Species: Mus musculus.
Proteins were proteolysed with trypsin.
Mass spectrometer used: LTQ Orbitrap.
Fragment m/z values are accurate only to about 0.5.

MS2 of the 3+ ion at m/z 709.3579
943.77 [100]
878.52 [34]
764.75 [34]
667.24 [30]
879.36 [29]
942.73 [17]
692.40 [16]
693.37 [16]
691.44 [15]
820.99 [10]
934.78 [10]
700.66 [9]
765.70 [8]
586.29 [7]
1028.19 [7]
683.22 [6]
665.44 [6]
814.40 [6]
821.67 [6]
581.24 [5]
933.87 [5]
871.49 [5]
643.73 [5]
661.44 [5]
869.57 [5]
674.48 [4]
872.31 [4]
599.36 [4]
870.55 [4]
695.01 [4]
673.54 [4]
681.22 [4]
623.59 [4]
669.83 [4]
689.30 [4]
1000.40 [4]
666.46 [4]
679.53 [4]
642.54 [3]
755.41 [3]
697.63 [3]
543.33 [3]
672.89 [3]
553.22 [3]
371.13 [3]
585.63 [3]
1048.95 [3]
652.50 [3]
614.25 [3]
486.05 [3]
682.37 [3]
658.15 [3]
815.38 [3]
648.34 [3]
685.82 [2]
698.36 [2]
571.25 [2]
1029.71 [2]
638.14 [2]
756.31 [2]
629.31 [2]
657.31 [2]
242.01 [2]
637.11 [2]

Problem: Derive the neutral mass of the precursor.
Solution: M = (m/z − 1.00728) × 3 = 2125.052 Da.

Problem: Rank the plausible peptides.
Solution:
#1 AGIEDIE[+14.0157]TLENLSLDQHSK | fairly confident, 85%

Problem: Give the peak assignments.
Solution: [(242.01, "b3"), (599.36, "b6"), (614.25, "y5"), (642.54, "y11 2+"), (691.44, "b13-H2O 2+"), (700.66, "b13 2+"), (764.75, "y13 2+"), (820.99, "y14 2+"), (878.52, "y15 2+ or b16 2+"), (934.78, "y16-NH3 2+"), (942.73, "y16 2+"), (1028.19, "y18 2+")]